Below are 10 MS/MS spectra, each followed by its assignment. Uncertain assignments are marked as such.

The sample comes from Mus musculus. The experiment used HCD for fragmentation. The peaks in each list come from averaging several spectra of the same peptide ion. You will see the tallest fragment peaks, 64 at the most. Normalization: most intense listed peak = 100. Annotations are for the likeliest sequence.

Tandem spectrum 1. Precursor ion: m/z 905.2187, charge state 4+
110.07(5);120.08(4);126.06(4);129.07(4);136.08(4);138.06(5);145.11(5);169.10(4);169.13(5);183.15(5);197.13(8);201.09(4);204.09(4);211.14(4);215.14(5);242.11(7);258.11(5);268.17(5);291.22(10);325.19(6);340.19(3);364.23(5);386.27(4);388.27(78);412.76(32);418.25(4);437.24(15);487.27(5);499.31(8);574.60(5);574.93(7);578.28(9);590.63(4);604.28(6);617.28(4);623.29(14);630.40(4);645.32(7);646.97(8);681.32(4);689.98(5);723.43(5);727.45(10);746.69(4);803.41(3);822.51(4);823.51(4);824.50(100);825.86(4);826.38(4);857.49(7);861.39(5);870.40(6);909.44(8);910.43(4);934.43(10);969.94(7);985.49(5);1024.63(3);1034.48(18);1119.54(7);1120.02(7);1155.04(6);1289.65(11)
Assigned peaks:
y6: 824.50
y2: 388.27
y6++: 412.76
b19++: 1034.48
PPLE internal: 437.24
b11-H3PO4: 1289.65
y5: 727.45
y1: 291.22
b17++: 934.43
b4: 578.28
LT-H2O internal: 197.13
b7: 909.44
y3-H2O: 499.31
b11-H3PO4++: 645.32
b18++: 969.94
b22++: 1155.04
b15++: 870.40
PL-CO internal: 183.15
y5++: 364.23
GAE internal: 258.11
b15-H2O++: 861.39
imm(H): 110.07
LT internal: 215.14
whole tag: 145.11
b19-H3PO4++: 985.49
b7 isotope: 910.43
AE internal: 201.09
AG internal: 129.07
y4: 630.40
b14-H2O++: 825.86
b3: 418.25
PL internal: 211.14
y8: 1024.63
PLE internal: 340.19
Suggested sequence: [+144.1021]-SSVC[+57.0215]PPHPLTS[+79.9663]PPSAAGAELGALTASIPPLEPK[+144.1021]
Match probability: 85%
Close rivals: [+144.1021]-SSVC[+57.0215]PPHPLT[+79.9663]SPPSAAGAELGALTASIPPLEPK[+144.1021], probability 10%
The site of the modification is ambiguous.
Mods: an iTRAQ 4-plex tag on the N-terminus, carbamidomethylation on C4, phosphorylation on S11 and an iTRAQ 4-plex tag on K33; Bonds covered: 14 of 32

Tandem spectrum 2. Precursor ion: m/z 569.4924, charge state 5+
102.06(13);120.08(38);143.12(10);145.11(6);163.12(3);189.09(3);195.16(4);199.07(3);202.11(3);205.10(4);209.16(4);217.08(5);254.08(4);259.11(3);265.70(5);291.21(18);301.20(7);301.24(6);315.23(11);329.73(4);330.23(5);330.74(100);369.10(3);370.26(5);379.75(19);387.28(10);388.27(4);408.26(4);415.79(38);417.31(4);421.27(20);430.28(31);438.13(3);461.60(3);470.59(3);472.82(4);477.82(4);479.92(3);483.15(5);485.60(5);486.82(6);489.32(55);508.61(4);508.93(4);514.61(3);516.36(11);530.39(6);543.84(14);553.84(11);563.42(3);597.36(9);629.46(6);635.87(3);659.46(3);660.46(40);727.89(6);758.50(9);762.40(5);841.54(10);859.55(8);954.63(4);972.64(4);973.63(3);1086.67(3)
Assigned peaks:
y3++: 330.74
y6++: 489.32
y3: 660.46
y5++: 415.79
imm(F): 120.08
b5++: 430.28
b5-H2O++: 421.27
b4++: 379.75
y1: 291.21
b7++: 543.84
imm(E): 102.06
b3++: 315.23
y7++: 553.84
y4++: 387.28
b5-H2O: 841.54
y8++: 597.36
b4: 758.50
b5: 859.55
b3: 629.46
b2: 530.39
whole tag: 145.11
b6++: 486.82
SE internal: 217.08
b2++: 265.70
PK[+144.1021] internal: 370.26
b6: 972.64
b1++: 209.16
b1: 417.31
b6-H2O: 954.63
b6-H2O++: 477.82
FG internal: 205.10
SE-H2O internal: 199.07
b7: 1086.67
SE-CO internal: 189.09
b9-H3PO4++: 635.87
y2: 563.42
b6 isotope: 973.63
Suggested sequence: [+144.1021]-K[+144.1021]IVETINS[+79.9663]DS[+79.9663]DSEFGIPK[+144.1021]K[+144.1021]
Match probability: 75%
Close rivals: [+144.1021]-K[+144.1021]IVETINS[+79.9663]DSDS[+79.9663]EFGIPK[+144.1021]K[+144.1021], probability 15%; [+144.1021]-K[+144.1021]IVETINSDS[+79.9663]DS[+79.9663]EFGIPK[+144.1021]K[+144.1021], probability 5%
The site of the modification is ambiguous.

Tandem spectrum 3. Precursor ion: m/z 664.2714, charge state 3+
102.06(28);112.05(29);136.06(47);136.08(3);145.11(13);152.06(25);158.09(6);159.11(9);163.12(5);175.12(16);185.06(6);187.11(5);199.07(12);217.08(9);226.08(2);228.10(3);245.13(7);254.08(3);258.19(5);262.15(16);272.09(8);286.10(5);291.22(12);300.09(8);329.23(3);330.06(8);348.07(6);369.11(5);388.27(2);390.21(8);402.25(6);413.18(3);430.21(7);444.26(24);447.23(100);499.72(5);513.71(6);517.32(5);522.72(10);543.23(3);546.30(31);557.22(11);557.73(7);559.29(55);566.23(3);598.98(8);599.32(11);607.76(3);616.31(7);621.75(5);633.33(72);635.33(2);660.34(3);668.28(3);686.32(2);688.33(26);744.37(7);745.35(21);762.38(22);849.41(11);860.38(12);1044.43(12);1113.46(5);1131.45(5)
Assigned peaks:
y4: 447.23
y6: 633.33
b4: 559.29
y5: 546.30
imm(E): 102.06
b5: 688.33
b3: 444.26
y7: 762.38
b6: 745.35
y1: 175.12
y2: 262.15
whole tag: 145.11
b9-H3PO4: 1044.43
b7: 860.38
SE-H2O internal: 199.07
y8: 849.41
y10-H2O++: 557.22
SE internal: 217.08
SV-CO internal: 159.11
y3: 390.21
y10-H2O++ isotope: 557.73
y2-NH3: 245.13
y7-H2O: 744.37
y6-NH3: 616.31
y4-NH3: 430.21
y1-NH3: 158.09
b1: 258.19
SV internal: 187.11
a5: 660.34
b2: 329.23
Suggested sequence: [+144.1021]-LADDEGDS[+79.9663]DSESVGQSR
Match probability: 99%
Mods: an iTRAQ 4-plex tag on the N-terminus and phosphorylation on S8; Bonds covered: 15 of 16

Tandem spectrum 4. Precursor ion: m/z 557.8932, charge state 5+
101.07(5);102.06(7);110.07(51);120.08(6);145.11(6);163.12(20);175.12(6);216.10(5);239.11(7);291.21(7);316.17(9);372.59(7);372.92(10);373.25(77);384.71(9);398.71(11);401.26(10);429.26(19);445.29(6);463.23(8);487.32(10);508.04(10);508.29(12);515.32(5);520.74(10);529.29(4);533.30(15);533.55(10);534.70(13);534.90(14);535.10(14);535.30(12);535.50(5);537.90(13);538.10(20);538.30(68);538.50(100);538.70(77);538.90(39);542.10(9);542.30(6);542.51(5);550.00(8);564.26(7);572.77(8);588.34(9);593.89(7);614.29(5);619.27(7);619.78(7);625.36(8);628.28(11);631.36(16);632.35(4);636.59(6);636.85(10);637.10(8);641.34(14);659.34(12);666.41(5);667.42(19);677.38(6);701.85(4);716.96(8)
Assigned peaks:
p-H3PO4^5 isotope: 538.50
p-H3PO4^5 2nd isotope: 538.70
y6+++: 373.25
p-H3PO4^5: 538.30
imm(H): 110.07
p-H3PO4^5 3rd isotope: 538.90
b3: 429.26
y8-H3PO4++: 667.42
a5: 631.36
b5-H2O: 641.34
b5: 659.34
b6++: 398.71
b10++: 628.28
a3: 401.26
b8++: 520.74
b2: 316.17
b7++: 463.23
y9-H3PO4++: 716.96
y7-H3PO4++: 593.89
b10-NH3++: 619.78
y1: 291.21
b9++: 564.26
imm(E): 102.06
whole tag: 145.11
imm(F): 120.08
imm(Q): 101.07
Suggested sequence: [+144.1021]-GNLETHEDSQVFS[+79.9663]PK[+144.1021]K[+144.1021]GQK[+144.1021]
Match probability: 99%
Mods: an iTRAQ 4-plex tag on the N-terminus, phosphorylation on S13, an iTRAQ 4-plex tag on K15, an iTRAQ 4-plex tag on K16 and an iTRAQ 4-plex tag on K19; Bonds covered: 10 of 18

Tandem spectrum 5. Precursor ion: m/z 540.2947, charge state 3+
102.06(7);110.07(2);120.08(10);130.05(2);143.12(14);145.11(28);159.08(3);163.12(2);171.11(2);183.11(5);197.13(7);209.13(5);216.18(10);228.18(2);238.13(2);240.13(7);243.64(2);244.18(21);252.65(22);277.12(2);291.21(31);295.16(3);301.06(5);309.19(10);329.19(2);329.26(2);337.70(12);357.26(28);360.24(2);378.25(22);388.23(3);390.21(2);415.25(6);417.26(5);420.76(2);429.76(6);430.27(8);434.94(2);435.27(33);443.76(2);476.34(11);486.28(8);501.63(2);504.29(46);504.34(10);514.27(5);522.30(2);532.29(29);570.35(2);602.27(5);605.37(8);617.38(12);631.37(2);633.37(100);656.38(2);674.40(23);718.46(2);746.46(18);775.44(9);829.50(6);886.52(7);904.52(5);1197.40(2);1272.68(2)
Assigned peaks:
b4: 633.37
y4-H3PO4: 504.29
y3: 435.27
y1: 291.21
whole tag: 145.11
b2: 357.26
y6-H3PO4: 674.40
y2: 378.25
y4-H3PO4++: 252.65
b1: 244.18
b5: 746.46
GL-CO internal: 143.12
y5-H3PO4: 617.38
y6-H3PO4++: 337.70
a3: 476.34
a1: 216.18
y5-H3PO4++: 309.19
imm(F): 120.08
y7-H3PO4: 775.44
a4: 605.37
imm(E): 102.06
b7-H2O: 886.52
b6-H2O: 829.50
y3-H2O++: 209.13
b7: 904.52
y4: 602.27
y3-H2O: 417.26
y7-H3PO4++: 388.23
TG internal: 159.08
y2-H2O: 360.24
a5: 718.46
FE internal: 277.12
GL internal: 171.11
LFE internal: 390.21
a2: 329.26
Suggested sequence: [+144.1021]-VLFELTGLS[+79.9663]GSK[+144.1021]
Match probability: 95%
Mods: an iTRAQ 4-plex tag on the N-terminus, phosphorylation on S9 and an iTRAQ 4-plex tag on K12; Bonds covered: 9 of 11

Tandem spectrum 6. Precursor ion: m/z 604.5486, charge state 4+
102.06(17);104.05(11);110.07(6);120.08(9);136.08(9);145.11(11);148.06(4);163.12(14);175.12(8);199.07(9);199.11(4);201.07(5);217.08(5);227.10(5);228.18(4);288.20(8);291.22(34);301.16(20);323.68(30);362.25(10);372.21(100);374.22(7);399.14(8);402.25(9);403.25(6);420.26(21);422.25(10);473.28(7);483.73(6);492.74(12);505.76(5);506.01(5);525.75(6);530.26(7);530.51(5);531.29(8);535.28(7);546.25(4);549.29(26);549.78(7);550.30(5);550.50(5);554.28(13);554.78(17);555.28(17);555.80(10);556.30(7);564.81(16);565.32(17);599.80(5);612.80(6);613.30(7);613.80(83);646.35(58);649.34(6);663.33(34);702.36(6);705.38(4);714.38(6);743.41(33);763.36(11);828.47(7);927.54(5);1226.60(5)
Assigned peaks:
y5++: 372.21
b8++: 613.80
y4: 646.35
b9++: 663.33
y1: 291.22
y5: 743.41
y4++: 323.68
y2: 420.26
b2-H3PO4: 301.16
imm(E): 102.06
b8-H3PO4++ isotope: 565.32
b8-H3PO4++: 564.81
b6++: 492.74
b11-H2O++: 763.36
imm(M): 104.05
whole tag: 145.11
SE-H2O internal: 199.07
y2-H2O: 402.25
y3-H2O: 531.29
b2: 399.14
PK[+144.1021]SEIE internal: 828.47
b6-H2O++: 483.73
EP internal: 227.10
SE internal: 217.08
b8: 1226.60
EP-CO internal: 199.11
Suggested sequence: [+144.1021]-SS[+79.9663]PK[+144.1021]SEIEVMSEPPEEK[+144.1021]
Match probability: 70%
Close rivals: [+144.1021]-S[+79.9663]SPK[+144.1021]SEIEVMSEPPEEK[+144.1021], probability 20%
The site of the modification is ambiguous.

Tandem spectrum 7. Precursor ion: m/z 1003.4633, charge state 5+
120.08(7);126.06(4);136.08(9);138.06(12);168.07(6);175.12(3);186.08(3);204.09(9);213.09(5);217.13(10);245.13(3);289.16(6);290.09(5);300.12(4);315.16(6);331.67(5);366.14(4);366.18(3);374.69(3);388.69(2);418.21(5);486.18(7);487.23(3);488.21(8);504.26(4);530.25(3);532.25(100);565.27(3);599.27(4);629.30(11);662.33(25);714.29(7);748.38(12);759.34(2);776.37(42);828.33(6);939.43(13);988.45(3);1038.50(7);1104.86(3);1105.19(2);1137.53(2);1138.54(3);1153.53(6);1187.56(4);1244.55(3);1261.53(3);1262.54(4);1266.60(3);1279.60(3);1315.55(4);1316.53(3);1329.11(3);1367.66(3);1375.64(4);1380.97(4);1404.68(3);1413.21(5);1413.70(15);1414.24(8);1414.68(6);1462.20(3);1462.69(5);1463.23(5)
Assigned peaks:
b4: 532.25
b6: 776.37
y5: 662.33
y24-H3PO4++ isotope: 1413.70
y7: 939.43
a6: 748.38
b5: 629.30
PF-CO internal: 217.13
imm(Y): 136.08
PFQD internal: 488.21
y8: 1038.50
PDSGE internal: 486.18
imm(F): 120.08
y9: 1153.53
y2: 289.16
y24++ isotope: 1462.69
b3: 418.21
PD internal: 213.09
y5++: 331.67
y24-H3PO4++: 1413.21
PDS internal: 300.12
a4: 504.26
y35+++: 1380.97
b11 isotope: 1262.54
PDSGEL internal: 599.27
b8: 988.45
b11: 1261.53
PF internal: 245.13
y11: 1367.66
y4: 565.27
y24++: 1462.20
y10: 1266.60
y23-H2O++: 1404.68
NPFQ internal: 487.23
y1: 175.12
y27+++: 1105.19
y6++: 388.69
y28+++: 1137.53
b6-NH3: 759.34
Suggested sequence: [+144.1021]-DTGNPFPDSGELDNPFQDPAVIQHRPS[+79.9663]QQYATLDVYNPFENR
Match probability: 85%
Close rivals: [+144.1021]-DTGNPFPDSGELDNPFQDPAVIQHRPSQQYAT[+79.9663]LDVYNPFENR, probability 10%
The site of the modification is ambiguous.
Mods: an iTRAQ 4-plex tag on the N-terminus and phosphorylation on S27; Bonds covered: 20 of 41

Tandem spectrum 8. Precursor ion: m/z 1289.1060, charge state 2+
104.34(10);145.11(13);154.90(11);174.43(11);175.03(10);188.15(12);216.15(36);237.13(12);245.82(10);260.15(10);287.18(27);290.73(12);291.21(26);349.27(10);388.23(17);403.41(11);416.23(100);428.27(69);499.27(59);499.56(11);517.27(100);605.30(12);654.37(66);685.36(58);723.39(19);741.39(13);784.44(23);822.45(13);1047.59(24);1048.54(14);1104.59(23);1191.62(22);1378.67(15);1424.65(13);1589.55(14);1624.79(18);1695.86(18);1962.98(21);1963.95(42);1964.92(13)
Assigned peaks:
b3: 416.23
b4: 517.27
y2: 428.27
y4: 654.37
b4-H2O: 499.27
b6: 685.36
b1: 216.15
b2: 287.18
y1: 291.21
y9-H3PO4: 1104.59
b7: 784.44
y10-H3PO4: 1191.62
y17-H3PO4: 1962.98
y5-H3PO4: 723.39
a3: 388.23
y6-H3PO4: 822.45
a1: 188.15
Suggested sequence: [+144.1021]-AAETPAVASC[+57.0215]WSGPQVS[+79.9663]PEHK[+144.1021]
Match probability: 99%
Mods: an iTRAQ 4-plex tag on the N-terminus, carbamidomethylation on C10, phosphorylation on S17 and an iTRAQ 4-plex tag on K21; Bonds covered: 9 of 20

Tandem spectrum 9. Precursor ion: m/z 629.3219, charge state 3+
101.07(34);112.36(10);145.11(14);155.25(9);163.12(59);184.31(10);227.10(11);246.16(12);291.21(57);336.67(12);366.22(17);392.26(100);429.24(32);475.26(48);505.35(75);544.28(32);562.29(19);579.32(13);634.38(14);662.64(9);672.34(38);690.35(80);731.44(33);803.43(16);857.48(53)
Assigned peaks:
y2: 392.26
b6: 690.35
y3: 505.35
y1: 291.21
y7-H3PO4: 857.48
b4: 475.26
b6-H2O: 672.34
imm(Q): 101.07
y5: 731.44
b5-H2O: 544.28
y7-H3PO4++: 429.24
b5: 562.29
y5++: 366.22
b7: 803.43
whole tag: 145.11
y4: 634.38
b1: 246.16
PE internal: 227.10
Suggested sequence: [+144.1021]-TTGASQLQGS[+79.9663]PEITK[+144.1021]
Match probability: 99%
Mods: an iTRAQ 4-plex tag on the N-terminus, phosphorylation on S10 and an iTRAQ 4-plex tag on K15; Bonds covered: 10 of 14

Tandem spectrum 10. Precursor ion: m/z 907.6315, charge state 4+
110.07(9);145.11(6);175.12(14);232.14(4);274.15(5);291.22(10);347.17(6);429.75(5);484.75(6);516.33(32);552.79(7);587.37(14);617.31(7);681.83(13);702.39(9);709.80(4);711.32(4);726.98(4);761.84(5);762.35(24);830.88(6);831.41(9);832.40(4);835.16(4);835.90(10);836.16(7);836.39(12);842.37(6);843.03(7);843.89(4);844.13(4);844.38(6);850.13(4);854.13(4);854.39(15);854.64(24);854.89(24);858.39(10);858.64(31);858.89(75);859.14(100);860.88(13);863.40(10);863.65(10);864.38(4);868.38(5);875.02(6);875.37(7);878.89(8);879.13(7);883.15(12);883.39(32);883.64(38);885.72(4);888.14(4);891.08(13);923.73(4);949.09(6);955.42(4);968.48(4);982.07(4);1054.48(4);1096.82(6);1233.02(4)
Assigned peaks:
p-H3PO4++++ 2nd isotope: 883.64
y4: 516.33
p-H3PO4++++ isotope: 883.39
y5: 587.37
b9++: 681.83
y14++ isotope: 836.39
p-H3PO4++++: 883.15
y14++: 835.90
y1: 291.22
y6: 702.39
imm(H): 110.07
b7++: 552.79
b8++: 617.31
b2: 347.17
whole tag: 145.11
y8++: 484.75
b10++: 761.84
y8: 968.48
b1: 232.14
Suggested sequence: [+144.1021]-SDEENLK[+144.1021]EEC[+57.0215]S[+79.9663]S[+79.9663]TESTQQEHEDAPGAK[+144.1021]
Match probability: 20%
Close rivals: [+144.1021]-SDEENLK[+144.1021]EEC[+57.0215]SS[+79.9663]TES[+79.9663]TQQEHEDAPGAK[+144.1021], probability 15%; [+144.1021]-SDEENLK[+144.1021]EEC[+57.0215]SS[+79.9663]T[+79.9663]ESTQQEHEDAPGAK[+144.1021], probability 10%; [+144.1021]-SDEENLK[+144.1021]EEC[+57.0215]S[+79.9663]STES[+79.9663]TQQEHEDAPGAK[+144.1021], probability 10%
The site of the modification is ambiguous.